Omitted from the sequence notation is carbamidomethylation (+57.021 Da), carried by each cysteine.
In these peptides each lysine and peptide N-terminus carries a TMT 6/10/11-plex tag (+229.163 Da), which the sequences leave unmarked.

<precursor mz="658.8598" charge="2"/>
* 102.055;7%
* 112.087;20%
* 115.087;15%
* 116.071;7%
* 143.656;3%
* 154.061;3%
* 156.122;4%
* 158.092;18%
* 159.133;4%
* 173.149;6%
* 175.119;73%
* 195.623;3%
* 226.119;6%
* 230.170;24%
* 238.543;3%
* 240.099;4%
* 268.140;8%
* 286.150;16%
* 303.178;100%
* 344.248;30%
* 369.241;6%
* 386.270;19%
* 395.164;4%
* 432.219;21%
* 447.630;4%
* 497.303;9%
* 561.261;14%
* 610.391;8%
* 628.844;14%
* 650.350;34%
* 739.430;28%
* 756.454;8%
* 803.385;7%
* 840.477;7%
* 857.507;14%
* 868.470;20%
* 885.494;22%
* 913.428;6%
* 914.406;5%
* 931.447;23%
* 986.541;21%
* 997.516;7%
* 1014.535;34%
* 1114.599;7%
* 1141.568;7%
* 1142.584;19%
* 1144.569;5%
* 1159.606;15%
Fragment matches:
| m/z | ion |
|---|---|
| 303.178 | y2 |
| 175.119 | y1 |
| 1014.535 | b6 |
| 650.350 | parent-NH3++ |
| 739.430 | b4-NH3 |
| 230.170 | cleaved tag |
| 931.447 | y7 |
| 885.494 | b5 |
| 986.541 | a6 |
| 432.219 | y3 |
| 868.470 | b5-NH3 |
| 112.087 | R-NH3 immonium |
| 1142.584 | b7 |
| 386.270 | b1 |
| 158.092 | y1-NH3 |
| 286.150 | y2-NH3 |
| 561.261 | y4 |
| 857.507 | a5 |
| 497.303 | b2-NH3 |
| 756.454 | b4 |
| 610.391 | b3-NH3 |
| 997.516 | b6-NH3 |
| 803.385 | y6 |
| 1114.599 | a7 |
| 102.055 | E immonium |
| 913.428 | y7-H2O |
| 914.406 | y7-NH3 |
Candidates: {"RQLEEEQR": "98%"}
Modified residues: only the fixed ones; Elemental formula: C51[13C]4H94N17[15N]O19; Calculated mass: 1315.7047 Da; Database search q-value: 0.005; Observed mass: 1315.705 Da

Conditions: Sample: Homo sapiens. Kinobeads competition pull-down with PARP inhibitors (olaparib, talazoparib, niraparib) in a lysate mix of human cell lines and placenta, in a 9-point dose-response with TMT quantification. The aim is to find kinase off-targets of each inhibitor. Digestion of the proteins employed trypsin.